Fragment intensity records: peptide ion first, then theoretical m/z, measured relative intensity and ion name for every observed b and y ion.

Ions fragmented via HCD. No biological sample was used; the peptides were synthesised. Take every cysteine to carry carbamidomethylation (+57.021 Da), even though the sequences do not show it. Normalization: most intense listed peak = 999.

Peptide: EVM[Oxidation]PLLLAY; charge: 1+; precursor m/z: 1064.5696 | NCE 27
* 376.154 -> 587 [b3]
* 473.206 -> 236 [b4]
* 586.291 -> 420 [b5]
* 689.423 -> 876 [y6]
* 699.375 -> 999 [b6]
* 812.459 -> 655 [b7]
* 883.496 -> 590 [b8]

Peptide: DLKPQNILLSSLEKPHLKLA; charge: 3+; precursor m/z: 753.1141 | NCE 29
* 203.139 -> 116 [y2]
* 229.118 -> 205 [b2]
* 331.234 -> 179 [y3]
* 348.687 -> 44 [b6²⁺]
* 357.213 -> 62 [b3]
* 403.766 -> 27 [y7²⁺]
* 405.229 -> 94 [b7²⁺]
* 444.318 -> 33 [y4]
* 461.771 -> 109 [b8²⁺]
* 518.313 -> 66 [b9²⁺]
* 524.829 -> 37 [y9²⁺]
* 568.345 -> 29 [y10²⁺]
* 605.346 -> 64 [b11²⁺]
* 611.861 -> 64 [y11²⁺]
* 668.403 -> 44 [y12²⁺]
* 678.430 -> 198 [y6]
* 696.367 -> 136 [b6]
* 806.525 -> 65 [y7]
* 809.452 -> 192 [b7]
* 838.509 -> 29 [y15²⁺]
* 907.512 -> 120 [b16²⁺]
* 922.536 -> 124 [b8]
* 935.567 -> 138 [y8]
* 951.065 -> 999 [y17²⁺]
* 964.054 -> 88 [b17²⁺]
* 1015.112 -> 55 [y18²⁺]
* 1028.102 -> 41 [b18²⁺]
* 1035.620 -> 48 [b9]
* 1048.651 -> 67 [y9]
* 1135.683 -> 60 [y10]
* 1222.715 -> 138 [y11]
* 1335.799 -> 65 [y12]

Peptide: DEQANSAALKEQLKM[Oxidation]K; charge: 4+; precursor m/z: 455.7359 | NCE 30
* 147.113 -> 398 [y1]
* 245.077 -> 343 [b2]
* 294.148 -> 47 [y2]
* 368.886 -> 62 [y9³⁺]
* 373.135 -> 72 [b3]
* 392.565 -> 34 [y10³⁺]
* 421.576 -> 69 [y11³⁺]
* 422.243 -> 55 [y3]
* 459.590 -> 58 [y12³⁺]
* 460.765 -> 195 [y7²⁺]
* 483.269 -> 97 [y13³⁺]
* 517.307 -> 200 [y8²⁺]
* 535.327 -> 37 [y4]
* 552.826 -> 501 [y9²⁺]
* 588.344 -> 999 [y10²⁺]
* 631.860 -> 316 [y11²⁺]
* 688.882 -> 138 [y12²⁺]
* 724.401 -> 75 [y13²⁺]